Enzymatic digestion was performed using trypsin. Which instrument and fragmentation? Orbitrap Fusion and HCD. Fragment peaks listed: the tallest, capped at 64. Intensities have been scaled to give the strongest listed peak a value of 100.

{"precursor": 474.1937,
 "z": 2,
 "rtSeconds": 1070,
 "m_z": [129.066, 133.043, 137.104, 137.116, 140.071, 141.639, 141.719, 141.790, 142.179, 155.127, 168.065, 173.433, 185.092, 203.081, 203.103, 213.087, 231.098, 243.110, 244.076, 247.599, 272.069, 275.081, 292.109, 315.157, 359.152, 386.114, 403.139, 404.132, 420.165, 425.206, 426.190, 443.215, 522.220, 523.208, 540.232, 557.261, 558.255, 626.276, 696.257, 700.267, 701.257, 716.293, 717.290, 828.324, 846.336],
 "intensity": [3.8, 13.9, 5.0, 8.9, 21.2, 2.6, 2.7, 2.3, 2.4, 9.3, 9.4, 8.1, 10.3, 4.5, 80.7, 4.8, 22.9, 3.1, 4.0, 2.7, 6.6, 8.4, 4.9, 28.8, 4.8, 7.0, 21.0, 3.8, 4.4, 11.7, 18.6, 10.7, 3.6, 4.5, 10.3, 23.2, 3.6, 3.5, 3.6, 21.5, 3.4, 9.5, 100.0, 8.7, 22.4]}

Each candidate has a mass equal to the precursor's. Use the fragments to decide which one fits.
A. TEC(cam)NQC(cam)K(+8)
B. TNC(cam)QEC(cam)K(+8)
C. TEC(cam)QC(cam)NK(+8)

Answer: A

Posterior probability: 0.99
Peak identities: 133.043 = imm C(cam), 137.116 = y1-H2O, 155.127 = y1, 203.103 = a2, 213.087 = b2-H2O, 231.098 = b2, 243.110 = int. NQ, 275.081 = int. C(cam)N, 315.157 = y2, 359.152 = y5^2, 403.139 = int. C(cam)NQ, 425.206 = y3-H2O, 426.190 = y3-NH3, 443.215 = y3, 540.232 = y4-NH3, 557.261 = y4, 700.267 = y5-NH3, 717.290 = y5, 828.324 = y6-H2O, 846.336 = y6